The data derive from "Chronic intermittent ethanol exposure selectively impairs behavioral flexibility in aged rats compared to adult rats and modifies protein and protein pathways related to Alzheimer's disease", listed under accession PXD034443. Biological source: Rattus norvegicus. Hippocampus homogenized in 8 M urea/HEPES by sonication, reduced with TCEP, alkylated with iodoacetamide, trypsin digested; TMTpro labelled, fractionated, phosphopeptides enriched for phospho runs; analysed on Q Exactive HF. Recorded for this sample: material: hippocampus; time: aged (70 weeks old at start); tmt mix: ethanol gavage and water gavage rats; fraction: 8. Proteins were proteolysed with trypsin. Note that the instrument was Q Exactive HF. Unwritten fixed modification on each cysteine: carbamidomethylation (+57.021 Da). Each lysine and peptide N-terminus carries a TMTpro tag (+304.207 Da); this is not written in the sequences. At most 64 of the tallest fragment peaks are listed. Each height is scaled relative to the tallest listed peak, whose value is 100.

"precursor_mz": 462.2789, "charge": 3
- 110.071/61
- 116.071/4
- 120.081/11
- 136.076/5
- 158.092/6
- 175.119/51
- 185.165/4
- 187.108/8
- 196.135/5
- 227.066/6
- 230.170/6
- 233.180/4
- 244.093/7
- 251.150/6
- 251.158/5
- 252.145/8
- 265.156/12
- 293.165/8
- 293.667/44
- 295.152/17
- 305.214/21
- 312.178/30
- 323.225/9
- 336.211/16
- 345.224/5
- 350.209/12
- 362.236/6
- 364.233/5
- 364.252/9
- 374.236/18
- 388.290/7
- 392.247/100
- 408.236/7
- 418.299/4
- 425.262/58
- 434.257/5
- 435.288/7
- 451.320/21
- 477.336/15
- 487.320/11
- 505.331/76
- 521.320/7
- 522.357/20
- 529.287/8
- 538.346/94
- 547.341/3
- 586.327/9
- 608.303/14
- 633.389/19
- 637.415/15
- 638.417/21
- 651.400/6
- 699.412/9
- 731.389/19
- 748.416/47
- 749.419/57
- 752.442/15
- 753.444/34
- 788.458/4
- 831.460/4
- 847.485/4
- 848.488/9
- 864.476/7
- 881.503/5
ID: SLQDVLLHR (firm)
Calculated mass: 1383.8159 Da
Mass error: -0.7 ppm
Matched intensity: 61%
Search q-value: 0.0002
Protein's organism: Rattus norvegicus
Precursor neutral mass: 1383.815 Da
Annotated peaks:
110.071,immonium H
158.092,y1-NH3+
175.119,y1+
244.093,internal QD
251.150,internal LH
295.152,y2-NH3+
305.214,intact tag
312.178,y2+
364.233,internal LLH
364.252,a1+
392.247,b1+
408.236,y3-NH3+
425.262,y3+
477.336,a2+
487.320,b2-H2O+
505.331,b2+
521.320,y4-NH3+
538.346,y4+
633.389,b3+
637.415,y5+
731.389,b4-NH3+
748.416,b4+
752.442,y6+
847.485,b5+